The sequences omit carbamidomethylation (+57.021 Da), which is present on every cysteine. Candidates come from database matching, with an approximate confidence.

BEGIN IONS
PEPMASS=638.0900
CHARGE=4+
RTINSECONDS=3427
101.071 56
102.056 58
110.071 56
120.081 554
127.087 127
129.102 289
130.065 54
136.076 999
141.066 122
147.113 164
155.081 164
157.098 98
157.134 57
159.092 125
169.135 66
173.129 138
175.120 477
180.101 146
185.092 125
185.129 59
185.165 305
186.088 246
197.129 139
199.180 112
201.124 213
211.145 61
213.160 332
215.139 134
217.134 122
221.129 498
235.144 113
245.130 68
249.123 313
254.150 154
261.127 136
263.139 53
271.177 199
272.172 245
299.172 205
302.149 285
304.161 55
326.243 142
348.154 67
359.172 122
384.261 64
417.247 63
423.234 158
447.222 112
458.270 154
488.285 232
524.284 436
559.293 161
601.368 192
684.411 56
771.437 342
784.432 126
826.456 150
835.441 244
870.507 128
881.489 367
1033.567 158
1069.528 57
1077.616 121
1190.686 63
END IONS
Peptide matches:
- GGALLTSPSGPGYHIM[+15.9949]LPFITTFR, probable
Theoretical neutral mass: 2548.3148 Da | Explained intensity: 34% | Backbone bonds with an ion: 8 of 23 | Protein: Erlin-1 (ERLIN1, O75477) | Residues: 39-62 | Neutral mass: 2548.331 Da | Residues the ladder does not order: G1-A3, T6-S9, G10-L17, P18-I20, T22-F23
Marked peaks: {"y1 +R": 175.120, "y3 +TF": 423.234, "y4 +T": 524.284, "y7 +PFI": 881.489, "y19(2+)": 1069.528, "b3 +GGA": 186.088, "b4 +L": 299.172, "b9": 784.432, "y9-CH4SO": 1077.616, "a4": 271.177, "H immonium": 110.071, "F immonium": 120.081, "Y immonium": 136.076}

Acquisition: The sample was taken from Homo sapiens. Experimental condition: material: ejaculated spermatozoa. Proteins were proteolysed with trypsin. The peptide ions were fragmented by HCD.